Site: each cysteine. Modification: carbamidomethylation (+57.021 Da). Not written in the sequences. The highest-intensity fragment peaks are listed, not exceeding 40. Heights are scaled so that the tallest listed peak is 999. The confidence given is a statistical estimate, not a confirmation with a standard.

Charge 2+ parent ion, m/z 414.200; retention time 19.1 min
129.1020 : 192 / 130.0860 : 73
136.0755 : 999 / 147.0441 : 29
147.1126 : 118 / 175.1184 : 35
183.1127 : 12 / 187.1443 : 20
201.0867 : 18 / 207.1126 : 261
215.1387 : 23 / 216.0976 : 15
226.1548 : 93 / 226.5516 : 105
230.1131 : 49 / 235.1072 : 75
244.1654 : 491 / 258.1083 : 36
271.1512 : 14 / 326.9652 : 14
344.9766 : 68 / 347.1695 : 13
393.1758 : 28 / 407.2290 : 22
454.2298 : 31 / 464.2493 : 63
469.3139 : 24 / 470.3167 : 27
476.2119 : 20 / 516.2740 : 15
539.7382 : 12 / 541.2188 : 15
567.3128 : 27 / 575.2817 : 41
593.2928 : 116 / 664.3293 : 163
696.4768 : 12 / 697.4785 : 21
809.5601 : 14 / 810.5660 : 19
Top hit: YAEGYPK, 99%
Intensity explained: 81%
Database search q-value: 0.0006
Organism: Fervidobacterium changbaicum
Ions assigned: 136.0755 = imm Y, 244.1654 = y2, 207.1126 = a2, 129.1020 = y1-H2O, 664.3293 = y6, 147.1126 = y1, 593.2928 = y5, 226.1548 = y2-H2O, 235.1072 = b2, 130.0860 = y1-NH3, 464.2493 = y4, 575.2817 = y5-H2O, 258.1083 = AEG internal, 407.2290 = y3, 201.0867 = AE internal

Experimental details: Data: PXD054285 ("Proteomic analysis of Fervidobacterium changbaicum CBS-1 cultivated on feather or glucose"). Organism of origin: Fervidobacterium changbaicum. The sample: strain: CBS-1; genome: CP026721. Peptides were produced with trypsin as the protease. Measured on Orbitrap Exploris 480.